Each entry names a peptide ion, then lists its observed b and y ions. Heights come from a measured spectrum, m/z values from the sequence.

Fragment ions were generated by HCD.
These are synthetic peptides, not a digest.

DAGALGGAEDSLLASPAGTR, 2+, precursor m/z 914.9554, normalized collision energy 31
175.119	10	y1
187.071	16	b2
244.093	97	b3
276.167	2	y2
315.130	100	b4
333.188	9	y3
404.225	3	y4
428.214	18	b5
485.235	7	b6
501.278	71	y5
542.257	7	b7
588.310	73	y6
613.294	8	b8
659.347	65	y7
742.337	4	b9
757.894	1	y16++
772.431	50	y8
857.364	2	b10
885.515	17	y9
944.396	3	b11
972.547	37	y10
1057.480	2	b12
1087.574	31	y11
1170.564	2	b13
1216.617	35	y12
1241.601	1	b14
1287.654	18	y13
1344.675	32	y14
1401.697	89	y15
1514.781	16	y16

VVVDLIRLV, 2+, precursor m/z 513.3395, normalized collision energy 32
199.144	36	b2
298.213	1	b3
387.271	6	y3
413.239	2	b4
500.355	11	y4
613.440	25	y5
728.466	47	y6
795.509	2	b7
827.535	100	y7
926.603	9	y8

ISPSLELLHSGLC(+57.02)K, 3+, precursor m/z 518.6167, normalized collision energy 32
147.113	15	y1
201.123	58	b2
298.176	8	b3
307.143	24	y2
351.174	19	y6++
407.716	5	y7++
420.228	3	y3
464.258	15	y8++
477.249	19	y4
528.779	21	y9++
564.281	58	y5
585.321	47	y10++
627.335	3	b6
628.837	100	y11++
677.363	97	y12++
701.340	58	y6
720.879	31	y13++
814.424	39	y7
927.508	31	y8
1056.551	31	y9
1169.635	11	y10
1256.667	16	y11

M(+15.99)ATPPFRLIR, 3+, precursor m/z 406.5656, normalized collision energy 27
175.119	6	y1
219.080	12	b2
320.127	2	b3
352.732	5	y5++
401.258	20	y6++
449.785	100	y7++
500.309	40	y8++
535.827	27	y9++

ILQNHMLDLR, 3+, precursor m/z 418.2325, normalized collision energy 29
175.119	8	y1
227.175	5	b2
288.203	100	y2
392.710	9	y6++
403.230	7	y3
449.732	7	y7++
513.761	7	y8++
516.314	12	y4
570.303	25	y9++
647.354	22	y5
737.376	3	b6
784.413	14	y6
898.456	14	y7

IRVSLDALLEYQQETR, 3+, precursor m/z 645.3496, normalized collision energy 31
175.119	12	y1
270.192	2	b2
276.167	26	y2
331.167	3	y5++
342.706	4	b6++
378.224	14	b7++
405.209	20	y3
412.698	12	y6++
434.766	12	b8++
456.293	2	b4
491.308	5	b9++
533.268	46	y4
533.762	4	y8++
555.830	2	b10++
569.377	3	b5
661.326	46	y5
684.404	28	b6
755.441	85	b7
824.390	74	y6
868.525	100	b8
953.432	62	y7
981.609	19	b9
1066.516	22	y8
1110.652	21	b10
1179.600	1	y9
1273.715	2	b11

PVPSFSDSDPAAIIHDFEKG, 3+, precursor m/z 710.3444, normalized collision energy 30
197.128	100	b2
204.134	31	y2
294.181	3	b3
333.177	8	y3
366.669	15	y6++
381.213	3	b4
423.211	11	y7++
479.753	8	y8++
480.245	23	y4
515.272	9	y9++
528.282	3	b5
595.272	25	y5
599.317	71	y11++
656.830	6	y12++
700.346	14	y13++
730.341	2	b7
732.331	66	y6
757.860	14	y14++
801.376	38	y15++
845.415	52	y7
874.910	35	y16++
918.426	32	y17++
932.400	11	b9
958.499	26	y8
966.952	95	y18++
1016.487	3	y19++
1029.536	22	y9
1100.573	9	y10
1171.527	3	b12
1197.626	54	y11
1312.653	6	y12
1399.685	9	y13
1514.712	5	y14
1601.744	5	y15